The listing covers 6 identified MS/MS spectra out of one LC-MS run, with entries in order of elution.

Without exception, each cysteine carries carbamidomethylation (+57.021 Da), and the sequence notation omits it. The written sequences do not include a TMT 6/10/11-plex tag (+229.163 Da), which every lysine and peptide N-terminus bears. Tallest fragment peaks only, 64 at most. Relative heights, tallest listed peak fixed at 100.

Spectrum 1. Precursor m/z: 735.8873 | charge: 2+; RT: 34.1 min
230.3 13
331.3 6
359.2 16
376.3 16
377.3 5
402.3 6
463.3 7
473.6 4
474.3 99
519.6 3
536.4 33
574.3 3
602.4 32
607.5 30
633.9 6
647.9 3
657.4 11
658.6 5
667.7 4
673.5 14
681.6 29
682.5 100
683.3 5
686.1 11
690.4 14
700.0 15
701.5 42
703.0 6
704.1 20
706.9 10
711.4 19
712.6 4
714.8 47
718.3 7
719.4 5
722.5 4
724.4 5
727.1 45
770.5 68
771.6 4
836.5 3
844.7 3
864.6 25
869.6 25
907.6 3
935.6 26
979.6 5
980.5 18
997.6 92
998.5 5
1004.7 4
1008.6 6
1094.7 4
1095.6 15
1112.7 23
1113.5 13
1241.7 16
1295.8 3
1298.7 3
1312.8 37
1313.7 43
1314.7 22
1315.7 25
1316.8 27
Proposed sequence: EDQVYACK
Match confidence: almost certain
Could also be: none close
Calculated mass: 1469.7590 Da
Order not fixed by the main ion series: none
Marked peaks: 376.3: y_1; 536.4: y_2; 607.5: y_3; 770.5: y_4; 869.6: y_5; 997.6: y_6; 1112.7: y_7; 359.2: b_1; 474.3: b_2; 602.4: b_3; 701.5: b_4; 864.6: b_5; 935.6: b_6; 1095.6: b_7; 979.6: y_6-H2O; 980.5: y_6-NH3; 1094.7: y_7-H2O; 331.3: a_1; 574.3: a_3; 673.5: a_4; 836.5: a_5; 907.6: a_6; 727.1: precursor-H2O(2+); 377.3: y_1 isotope; 771.6: y_4 isotope; 998.5: y_6 isotope; 1113.5: y_7 isotope

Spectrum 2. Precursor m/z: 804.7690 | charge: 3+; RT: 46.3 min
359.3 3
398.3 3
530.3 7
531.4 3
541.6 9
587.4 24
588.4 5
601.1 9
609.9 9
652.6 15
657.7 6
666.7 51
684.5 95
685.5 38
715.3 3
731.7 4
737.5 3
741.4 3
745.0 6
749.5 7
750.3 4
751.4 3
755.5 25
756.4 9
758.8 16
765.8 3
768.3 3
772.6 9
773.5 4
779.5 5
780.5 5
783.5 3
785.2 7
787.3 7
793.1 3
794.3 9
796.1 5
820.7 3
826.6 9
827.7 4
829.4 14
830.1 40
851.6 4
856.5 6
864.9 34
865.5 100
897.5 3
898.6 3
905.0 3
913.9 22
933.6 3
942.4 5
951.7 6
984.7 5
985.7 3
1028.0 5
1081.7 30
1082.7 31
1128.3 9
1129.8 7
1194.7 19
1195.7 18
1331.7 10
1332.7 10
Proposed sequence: EVEPAPVGGEHPSAAAPGPGK
Match confidence: almost certain
Could also be: none close
Calculated mass: 2411.2851 Da
Order not fixed by the main ion series: E1-V2, E3-V7, G8-E10, P17-G18, P19-K21
Marked peaks: 530.3: y_3; 684.5: y_5; 826.6: y_7; 897.5: y_8; 984.7: y_9; 1081.7: y_10; 541.6: y_10(2+); 609.9: y_11(2+); 652.6: y_19(3+); 951.7: b_7; 1194.7: b_10; 1331.7: b_11; 666.7: b_11(2+); 758.8: b_13(2+); 794.3: b_14(2+); 601.1: y_11-H2O(2+); 587.4: y_4 or b_3; 755.5: y_6 or b_5; 829.4: b_15(2+) or y_16(2+); 864.9: y_17(2+) or b_16(2+); 913.9: y_18(2+) or b_17(2+); 531.4: y_3 isotope; 685.5: y_5 isotope; 827.7: y_7 isotope; 985.7: y_9 isotope; 1332.7: b_11 isotope

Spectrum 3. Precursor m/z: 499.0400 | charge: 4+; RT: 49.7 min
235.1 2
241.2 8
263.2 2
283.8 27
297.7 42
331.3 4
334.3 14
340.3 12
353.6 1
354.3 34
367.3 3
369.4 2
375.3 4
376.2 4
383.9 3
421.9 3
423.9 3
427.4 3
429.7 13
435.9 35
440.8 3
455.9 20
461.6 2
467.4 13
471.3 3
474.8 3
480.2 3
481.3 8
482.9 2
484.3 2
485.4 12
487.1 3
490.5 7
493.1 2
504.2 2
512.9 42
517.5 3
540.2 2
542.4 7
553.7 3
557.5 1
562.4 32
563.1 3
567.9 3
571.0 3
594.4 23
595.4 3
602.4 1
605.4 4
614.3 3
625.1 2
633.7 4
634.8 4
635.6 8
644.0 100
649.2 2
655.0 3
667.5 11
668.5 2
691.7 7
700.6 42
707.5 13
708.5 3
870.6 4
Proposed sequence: HNIIYVNGSVPGHK
Match confidence: almost certain
Could also be: none close
Calculated mass: 1992.1311 Da
Order not fixed by the main ion series: P11-K14
Marked peaks: 667.5: y_4; 334.3: y_4(2+); 455.9: y_7(2+); 512.9: y_8(2+); 562.4: y_9(2+); 644.0: y_10(2+); 429.7: y_10(3+); 700.6: y_11(2+); 467.4: y_11(3+); 367.3: b_1; 481.3: b_2; 241.2: b_2(2+); 594.4: b_3; 297.7: b_3(2+); 707.5: b_4; 354.3: b_4(2+); 870.6: b_5; 435.9: b_5(2+); 485.4: b_6(2+); 542.4: b_7(2+); 571.0: b_8(2+); 614.3: b_9(2+); 595.4: b_3 isotope; 668.5: y_4 isotope; 708.5: b_4 isotope

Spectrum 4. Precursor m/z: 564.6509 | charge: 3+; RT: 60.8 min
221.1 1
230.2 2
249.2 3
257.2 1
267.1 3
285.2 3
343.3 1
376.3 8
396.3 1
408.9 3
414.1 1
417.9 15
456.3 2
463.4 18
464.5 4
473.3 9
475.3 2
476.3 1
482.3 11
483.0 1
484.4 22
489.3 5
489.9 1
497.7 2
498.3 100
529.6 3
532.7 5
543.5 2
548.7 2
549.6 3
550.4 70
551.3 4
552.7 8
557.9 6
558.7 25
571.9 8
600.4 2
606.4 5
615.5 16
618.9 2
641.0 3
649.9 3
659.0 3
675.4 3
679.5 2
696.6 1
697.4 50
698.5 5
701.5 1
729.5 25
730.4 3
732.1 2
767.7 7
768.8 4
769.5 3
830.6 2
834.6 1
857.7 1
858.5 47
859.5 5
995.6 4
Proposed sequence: LISGEEHFSSK
Match confidence: almost certain
Could also be: none close
Calculated mass: 1690.9296 Da
Order not fixed by the main ion series: none
Marked peaks: 376.3: y_1; 463.4: y_2; 550.4: y_3; 697.4: y_4; 834.6: y_5; 417.9: y_5(2+); 482.3: y_6(2+); 618.9: y_9(2+); 675.4: y_10(2+); 343.3: b_1; 456.3: b_2; 543.5: b_3; 600.4: b_4; 729.5: b_5; 858.5: b_6; 995.6: b_7; 498.3: b_7(2+); 571.9: b_8(2+); 615.5: b_9(2+); 659.0: b_10(2+); 679.5: y_4-H2O; 473.3: y_6-H2O(2+); 489.3: b_7-H2O(2+); 649.9: b_10-H2O(2+); 558.7: precursor-H2O(3+); 464.5: y_2 isotope; 551.3: y_3 isotope; 698.5: y_4 isotope; 730.4: b_5 isotope; 859.5: b_6 isotope

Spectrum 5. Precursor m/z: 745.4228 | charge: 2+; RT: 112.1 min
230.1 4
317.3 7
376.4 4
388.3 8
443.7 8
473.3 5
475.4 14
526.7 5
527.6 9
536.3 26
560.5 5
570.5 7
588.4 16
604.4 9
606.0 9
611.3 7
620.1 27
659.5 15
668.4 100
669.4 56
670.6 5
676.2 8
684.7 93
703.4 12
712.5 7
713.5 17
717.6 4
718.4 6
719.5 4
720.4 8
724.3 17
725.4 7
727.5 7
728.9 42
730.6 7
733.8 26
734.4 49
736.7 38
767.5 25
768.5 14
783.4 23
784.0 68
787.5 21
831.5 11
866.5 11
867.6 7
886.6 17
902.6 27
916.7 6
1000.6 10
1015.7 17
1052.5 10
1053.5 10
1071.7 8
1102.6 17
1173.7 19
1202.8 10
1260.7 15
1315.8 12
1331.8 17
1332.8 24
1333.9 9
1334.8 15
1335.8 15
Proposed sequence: SASLAQVNAMLR
Match confidence: almost certain
Could also be: none close
Calculated mass: 1488.8285 Da
Order not fixed by the main ion series: none
Marked peaks: 604.4: y_5; 703.4: y_6; 831.5: y_7; 902.6: y_8; 1015.7: y_9; 1102.6: y_10; 1173.7: y_11; 317.3: b_1; 388.3: b_2; 475.4: b_3; 588.4: b_4; 659.5: b_5; 787.5: b_6; 886.6: b_7; 1000.6: b_8; 1071.7: b_9; 1202.8: b_10; 1315.8: b_11; 473.3: y_4-NH3; 570.5: b_4-H2O; 560.5: a_4; 736.7: precursor-H2O(2+)

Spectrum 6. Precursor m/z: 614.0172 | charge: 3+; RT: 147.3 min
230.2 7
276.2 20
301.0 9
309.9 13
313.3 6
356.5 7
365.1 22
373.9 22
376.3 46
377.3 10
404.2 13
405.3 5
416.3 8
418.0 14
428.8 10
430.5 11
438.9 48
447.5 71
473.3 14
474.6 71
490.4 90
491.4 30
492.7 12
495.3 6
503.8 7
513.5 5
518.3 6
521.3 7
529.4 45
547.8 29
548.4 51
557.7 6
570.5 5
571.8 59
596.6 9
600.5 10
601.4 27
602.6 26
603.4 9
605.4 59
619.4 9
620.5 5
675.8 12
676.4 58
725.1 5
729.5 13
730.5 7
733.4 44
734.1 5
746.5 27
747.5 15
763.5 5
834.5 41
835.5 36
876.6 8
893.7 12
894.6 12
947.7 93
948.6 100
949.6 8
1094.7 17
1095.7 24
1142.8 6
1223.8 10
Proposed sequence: LFESGAIFQQNK
Match confidence: almost certain
Could also be: none close
Calculated mass: 1839.0296 Da
Order not fixed by the main ion series: L1-E3, S4-G5, Q10-N11
Marked peaks: 376.3: y_1; 309.9: y_3(2+); 746.5: y_4; 373.9: y_4(2+); 893.7: y_5; 447.5: y_5(2+); 503.8: y_6(2+); 619.4: b_3; 763.5: b_5; 834.5: b_6; 418.0: b_6(2+); 947.7: b_7; 474.6: b_7(2+); 1094.7: b_8; 547.8: b_8(2+); 733.4: b_11(2+); 600.5: y_3-H2O; 729.5: y_4-NH3; 876.6: y_5-NH3; 473.3: y_2-NH3 or b_2-NH3; 490.4: y_2 or b_2; 601.4: b_3-H2O or y_3-NH3; 675.8: y_10(2+) or b_10(2+); 377.3: y_1 isotope; 620.5: b_3 isotope; 730.5: y_4-NH3 isotope; 747.5: y_4 isotope

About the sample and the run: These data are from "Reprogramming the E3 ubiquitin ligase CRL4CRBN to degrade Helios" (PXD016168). In terms of species, the sample is from Homo sapiens. Experimental condition: run type: fraction series; strain: Jurkat; material: cells; health: T-cell acute lymphoblastic leukemia cell line; time: 4 hours; tmt channels: vehicle (DMSO) x3, ALV1 1 µM, ALV2 1 µM; fraction: 12. Digestion protease: trypsin. The instrument in this experiment was Orbitrap Fusion Lumos; ions were fragmented by CID. Expect fragment mass errors of up to 0.5 m/z.